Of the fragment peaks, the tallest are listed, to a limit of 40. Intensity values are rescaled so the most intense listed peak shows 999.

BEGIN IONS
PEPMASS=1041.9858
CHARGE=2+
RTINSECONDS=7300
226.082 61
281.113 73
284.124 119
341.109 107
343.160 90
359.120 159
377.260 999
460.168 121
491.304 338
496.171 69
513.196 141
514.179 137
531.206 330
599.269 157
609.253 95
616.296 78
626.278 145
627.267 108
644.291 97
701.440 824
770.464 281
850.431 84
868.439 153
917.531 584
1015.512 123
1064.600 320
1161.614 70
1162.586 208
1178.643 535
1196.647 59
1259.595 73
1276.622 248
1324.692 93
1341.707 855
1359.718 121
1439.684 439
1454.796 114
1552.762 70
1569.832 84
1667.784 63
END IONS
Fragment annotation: 377.260 (y3 +PVR[Label:13C(6)]); 491.304 (y4 +N); 701.440 (y6 +PL); 868.439 (y7 +S[Phospho]); 1015.512 (y8 +F); 1162.586 (y9 +F); 1276.622 (y10 +N); 1439.684 (y11 +Y); 1552.762 (y12 +I); 1667.784 (y13 +D); 531.206 (b5); 644.291 (b6 +I); 770.464 (y7-H3PO4); 850.431 (y7-H2O); 917.531 (y8-H3PO4); 1064.600 (y9-H3PO4); 1178.643 (y10-H3PO4); 1259.595 (y10-NH3); 1341.707 (y11-H3PO4); 1454.796 (y12-H3PO4); 1569.832 (y13-H3PO4); 284.124 (b3-H2O); 513.196 (b5-H2O); 514.179 (b5-NH3); 626.278 (b6-H2O); 627.267 (b6-NH3); 616.296 (a6); 341.109 (internal-END-H2O); 343.160 (internal-NDI); 359.120 (internal-END); 460.168 (internal-TEND)
Candidates:
1) ATENDIYNFFS[Phospho]PLNPVR[Label:13C(6)]: very strong, 99%
Monoisotopic mass: 2081.9555 Da; Error: +0.7 ppm; Matched intensity: 91%; Measured neutral mass: 2081.957 Da

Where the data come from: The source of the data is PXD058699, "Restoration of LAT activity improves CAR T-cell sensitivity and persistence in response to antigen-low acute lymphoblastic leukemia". The origin of the sample is Homo sapiens. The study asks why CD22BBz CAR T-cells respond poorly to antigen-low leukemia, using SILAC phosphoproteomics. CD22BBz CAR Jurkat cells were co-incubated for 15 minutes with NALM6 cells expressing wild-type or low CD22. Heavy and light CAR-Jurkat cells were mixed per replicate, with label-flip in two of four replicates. Proteins were cut into peptides with trypsin. Spectra were acquired by HCD fragmentation; the instrument was Q Exactive HF-X.